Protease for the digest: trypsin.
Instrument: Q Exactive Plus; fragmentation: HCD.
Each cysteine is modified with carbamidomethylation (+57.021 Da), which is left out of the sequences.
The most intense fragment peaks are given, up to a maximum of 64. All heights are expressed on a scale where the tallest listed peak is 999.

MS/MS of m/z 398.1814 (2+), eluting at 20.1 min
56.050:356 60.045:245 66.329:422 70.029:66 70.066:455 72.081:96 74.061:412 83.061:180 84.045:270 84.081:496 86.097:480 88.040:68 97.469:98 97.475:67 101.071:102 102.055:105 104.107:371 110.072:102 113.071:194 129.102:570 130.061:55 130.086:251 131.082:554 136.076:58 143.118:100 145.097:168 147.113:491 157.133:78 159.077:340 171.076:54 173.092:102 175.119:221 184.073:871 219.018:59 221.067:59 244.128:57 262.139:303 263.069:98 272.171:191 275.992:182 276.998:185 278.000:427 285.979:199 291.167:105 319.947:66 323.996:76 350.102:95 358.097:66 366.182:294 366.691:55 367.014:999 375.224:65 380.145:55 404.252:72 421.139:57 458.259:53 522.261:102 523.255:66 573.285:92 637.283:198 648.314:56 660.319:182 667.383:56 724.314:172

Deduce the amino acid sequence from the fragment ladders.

Since the precursor at m/z 398.1814 has charge 2+, its neutral mass is 794.348 Da.

Here is the y series, read from the C-terminus and starting from water plus a proton (19.018):
y1 147.113: +128.095 = K
y2 262.139: +115.026 = D
y3 375.224: +113.085 = L/I
y4 522.261: +147.037 = M(+15.99)
y5 637.283: +115.022 = D
y6 724.314: +87.031 = S
Remaining mass between the last y ion and MH+: 71.04 = A

The b series is read from the N-terminus and starts from a proton (1.007):
b2 159.077: +158.070 = perhaps A + S, or G + T (order unknown)
b4 421.139: +262.062 = perhaps D + M(+15.99), or M + M (order unknown)
MH+ less water exceeds the last b ion by 356.21, corresponding to residues left unassigned

We match the spectrum to ASDM[Oxidation]IDK, calculated mass 794.348 Da. The steps do not tell L from I, so the letters chosen there are not shown by the ladders.

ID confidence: 0.99
Annotation: y1-18 (129.102) | a2 (131.082) | immonium K-17 (84.081) | y1 (147.113) | immonium L/I (86.097) | b2 (159.077) | y2 (262.139) | parent-64^2 (366.182) | y1-17 (130.086) | immonium S (60.045) | y5 (637.283) | y6-64 (660.319) | y6 (724.314) | y4 (522.261) | internal-SDM[Oxidation] (350.102) | y5-64 (573.285) | immonium D (88.040) | y3 (375.224) | y2-18 (244.128) | b4 (421.139) | y4-64 (458.259)